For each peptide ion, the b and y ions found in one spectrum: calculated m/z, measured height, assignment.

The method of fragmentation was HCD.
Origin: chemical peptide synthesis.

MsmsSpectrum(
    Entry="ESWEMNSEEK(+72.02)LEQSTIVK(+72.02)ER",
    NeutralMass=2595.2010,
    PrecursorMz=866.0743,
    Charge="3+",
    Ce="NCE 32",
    masses=np.array([175.119, 217.082, 304.162, 403.161, 504.278, 532.204, 603.346, 661.764, 663.244, 716.430, 777.287, 802.430, 817.478, 866.952, 904.510, 910.468, 1032.568, 1122.404, 1161.611, 1211.552, 1274.695]),
    heights=np.array([835, 56, 243, 95, 396, 59, 805, 133, 63, 545, 42, 10, 497, 999, 351, 54, 343, 41, 451, 20, 141]),
    ann=["y1+", "b2+", "y2+", "b3+", "y3+", "b4+", "y4+", "b10++", "b5+", "y5+", "b6+", "y12++", "y6+", "y13++", "y7+", "y14++", "y8+", "b9+", "y9+", "b19++", "y10+"]
)

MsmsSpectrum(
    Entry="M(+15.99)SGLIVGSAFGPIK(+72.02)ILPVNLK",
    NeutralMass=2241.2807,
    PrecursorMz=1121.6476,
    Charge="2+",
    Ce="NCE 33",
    masses=np.array([235.075, 292.096, 374.240, 405.180, 518.264, 570.361, 683.445, 996.645, 1206.782, 1263.803, 1410.872, 1625.963, 1725.031]),
    heights=np.array([546, 391, 225, 674, 121, 999, 364, 188, 147, 261, 155, 266, 168]),
    ann=["b2+", "b3+", "y3+", "b4+", "b5+", "y5+", "y6+", "y8+", "y10+", "y11+", "y12+", "y15+", "y16+"]
)

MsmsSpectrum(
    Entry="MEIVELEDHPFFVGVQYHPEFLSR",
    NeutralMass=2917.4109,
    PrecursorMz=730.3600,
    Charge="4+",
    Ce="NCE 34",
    masses=np.array([175.119, 261.090, 262.151, 374.174, 375.235, 443.233, 473.243, 522.303, 651.346, 654.000, 666.838, 716.373, 748.399, 773.052, 789.907, 816.066, 849.089, 863.441, 885.458, 886.783, 911.967, 1048.521, 1102.532, 1176.580, 1275.648, 1332.670, 1431.738, 1578.806, 1822.927]),
    heights=np.array([199, 860, 27, 211, 46, 121, 26, 117, 60, 26, 63, 31, 999, 49, 45, 94, 73, 29, 258, 31, 213, 207, 37, 175, 59, 164, 59, 42, 42]),
    ann=["y1+", "b2+", "y2+", "b3+", "y3+", "y7++", "b4+", "y4+", "y5+", "y16+++", "y11++", "y12++", "y6+", "y19+++", "y13++", "y20+++", "y21+++", "y14++", "y7+", "y22+++", "y15++", "y8+", "y18++", "y9+", "y10+", "y11+", "y12+", "y13+", "y15+"]
)

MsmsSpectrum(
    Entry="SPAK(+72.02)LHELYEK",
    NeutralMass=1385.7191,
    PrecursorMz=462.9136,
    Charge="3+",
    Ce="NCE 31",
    masses=np.array([147.113, 185.092, 256.129, 276.155, 341.176, 353.698, 409.706, 418.219, 439.219, 456.245, 466.248, 474.761, 552.303, 556.293, 566.306, 601.824, 650.351, 681.345, 818.404, 835.431, 931.488, 948.515, 1131.604]),
    heights=np.array([846, 303, 45, 175, 75, 6, 78, 56, 190, 31, 123, 27, 148, 12, 339, 999, 414, 368, 229, 23, 204, 26, 13]),
    ann=["y1+", "b2+", "b3+", "y2+", "y5++", "b6++", "y6++", "b7++", "y3+", "b4+", "y7++", "b8++", "y4+", "b9++", "y8++", "y9++", "y10++", "y5+", "y6+", "b7+", "y7+", "b8+", "y8+"]
)

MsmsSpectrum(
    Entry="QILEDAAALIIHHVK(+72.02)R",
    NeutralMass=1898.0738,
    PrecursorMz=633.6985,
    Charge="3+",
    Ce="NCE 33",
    masses=np.array([175.119, 242.150, 306.185, 355.234, 374.714, 375.235, 431.256, 474.303, 487.798, 544.340, 579.859, 611.362, 615.378, 650.896, 708.410, 748.421, 772.931, 812.415, 829.473, 861.505, 886.015, 974.589, 1087.673, 1158.711, 1229.748]),
    heights=np.array([357, 252, 69, 64, 252, 123, 104, 214, 101, 190, 265, 693, 267, 336, 515, 999, 388, 28, 539, 849, 40, 494, 307, 243, 93]),
    ann=["y1+", "b2+", "y4++", "b3+", "y5++", "y2+", "y6++", "y3+", "y7++", "y8++", "y9++", "y4+", "y10++", "y11++", "y12++", "y5+", "y13++", "b8+", "y14++", "y6+", "y15++", "y7+", "y8+", "y9+", "y10+"]
)

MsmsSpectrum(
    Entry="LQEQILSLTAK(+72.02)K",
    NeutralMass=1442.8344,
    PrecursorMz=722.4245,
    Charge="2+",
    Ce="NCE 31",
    masses=np.array([147.113, 242.150, 347.229, 371.193, 418.266, 499.251, 519.314, 537.332, 601.853, 612.335, 632.398, 719.430, 725.419, 812.451, 832.514, 925.535, 945.598, 1073.656, 1202.699, 1330.758]),
    heights=np.array([462, 999, 374, 459, 233, 299, 283, 8, 23, 96, 134, 534, 24, 18, 767, 14, 325, 228, 509, 11]),
    ann=["y1+", "b2+", "y2+", "b3+", "y3+", "b4+", "y4+", "y9++", "y10++", "b5+", "y5+", "y6+", "b6+", "b7+", "y7+", "b8+", "y8+", "y9+", "y10+", "y11+"]
)

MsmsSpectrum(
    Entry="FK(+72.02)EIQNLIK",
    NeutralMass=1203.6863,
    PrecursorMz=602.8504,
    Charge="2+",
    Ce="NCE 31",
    masses=np.array([147.113, 244.166, 260.197, 348.192, 359.692, 373.281, 473.256, 477.234, 487.324, 529.316, 615.382, 718.377, 728.466, 832.420, 857.509, 945.504, 1057.625]),
    heights=np.array([564, 33, 208, 587, 58, 89, 33, 284, 123, 243, 281, 92, 354, 129, 999, 64, 146]),
    ann=["y1+", "y4++", "y2+", "b2+", "b5++", "y3+", "b7++", "b3+", "y4+", "y8++", "y5+", "b5+", "y6+", "b6+", "y7+", "b7+", "y8+"]
)

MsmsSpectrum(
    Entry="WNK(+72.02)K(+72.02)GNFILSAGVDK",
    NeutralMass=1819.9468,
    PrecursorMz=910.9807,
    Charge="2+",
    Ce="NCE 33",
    masses=np.array([147.113, 262.140, 301.130, 361.208, 418.230, 489.267, 501.246, 576.299, 623.335, 689.383, 760.920, 802.467, 949.535, 1019.495, 1063.578, 1120.600, 1245.663, 1320.716, 1520.832, 1559.822, 1634.875]),
    heights=np.array([188, 252, 136, 46, 334, 290, 461, 637, 36, 379, 68, 204, 146, 38, 155, 999, 54, 494, 161, 40, 65]),
    ann=["y1+", "y2+", "b2+", "y3+", "y4+", "y5+", "b3+", "y6+", "b9++", "y7+", "y13++", "y8+", "y9+", "b7+", "y10+", "y11+", "b9+", "y12+", "y13+", "b13+", "y14+"]
)

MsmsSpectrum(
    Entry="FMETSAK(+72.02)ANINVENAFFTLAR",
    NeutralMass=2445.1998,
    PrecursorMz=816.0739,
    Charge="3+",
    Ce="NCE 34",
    masses=np.array([175.119, 246.156, 279.116, 408.159, 434.199, 460.288, 607.356, 754.425, 790.415, 825.462, 939.505, 1068.547, 1101.033, 1167.616, 1281.659]),
    heights=np.array([991, 222, 418, 169, 231, 289, 310, 589, 950, 513, 536, 999, 282, 357, 374]),
    ann=["y1+", "y2+", "b2+", "b3+", "b7++", "y4+", "y5+", "y6+", "y14++", "y7+", "y8+", "y9+", "b19++", "y10+", "y11+"]
)

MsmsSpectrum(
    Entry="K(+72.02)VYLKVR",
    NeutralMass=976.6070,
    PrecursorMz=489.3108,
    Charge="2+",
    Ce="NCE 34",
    masses=np.array([175.119, 274.187, 300.192]),
    heights=np.array([999, 49, 498]),
    ann=["y1+", "y2+", "b2+"]
)